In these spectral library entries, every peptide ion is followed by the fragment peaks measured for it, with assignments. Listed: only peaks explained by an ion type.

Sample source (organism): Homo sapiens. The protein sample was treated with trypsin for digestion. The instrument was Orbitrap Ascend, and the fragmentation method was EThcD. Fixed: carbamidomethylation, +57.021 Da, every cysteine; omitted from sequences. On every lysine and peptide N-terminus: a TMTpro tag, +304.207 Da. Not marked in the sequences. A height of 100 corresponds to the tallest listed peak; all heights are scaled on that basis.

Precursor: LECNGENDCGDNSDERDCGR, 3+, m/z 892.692
564.367 [100.0](c2) 159.100 [62.5](z1) 724.397 [60.9](c3) 1024.504 [51.7](c6)
895.461 [48.7](c5) 1585.646 [48.5](c11) 1783.622 [46.3](z15+H) 1253.575 [46.0](c8)
1093.432 [44.4](z9+H) 979.387 [42.6](z8+H) 1471.628 [40.6](c10 isotope) 1954.684 [39.9](z17+H)
1787.732 [39.7](c13 isotope) 1654.576 [36.4](z14+H) 648.287 [29.0](z5+H) 1699.689 [28.5](c12)
1470.629 [28.3](c10) 1208.456 [24.5](z10+H) 776.324 [20.2](z6) 1138.548 [19.8](c7)
1584.640 [19.1](c11-H) 1786.736 [18.8](c13) 1698.687 [18.7](c12-H) 887.019 [18.6](p-NH3^3+)
1207.451 [17.8](z10) 1902.751 [17.3](c14 isotope) 647.278 [16.8](z5) 1840.641 [16.8](z16+H)
837.427 [15.8](c4-H) 554.727 [15.0](y9^2+) 1092.426 [13.6](z9) 1901.746 [13.5](c14)
435.323 [13.3](c1) 1413.611 [12.9](c9) 838.443 [12.8](c4) 175.119 [12.5](y1)
P(correct): 0.99

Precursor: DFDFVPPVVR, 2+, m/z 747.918
913.513 [100.0](z8+H) 797.481 [52.2](z7) 1060.581 [49.2](z9+H) 1059.573 [45.2](z9)
912.508 [32.6](z8) 650.410 [22.9](z6) 1075.594 [19.9](y9) 1336.728 [17.5](c9-H)
567.362 [14.0](y5) 813.495 [11.8](y7) 928.527 [10.8](y8)
P(correct): 0.99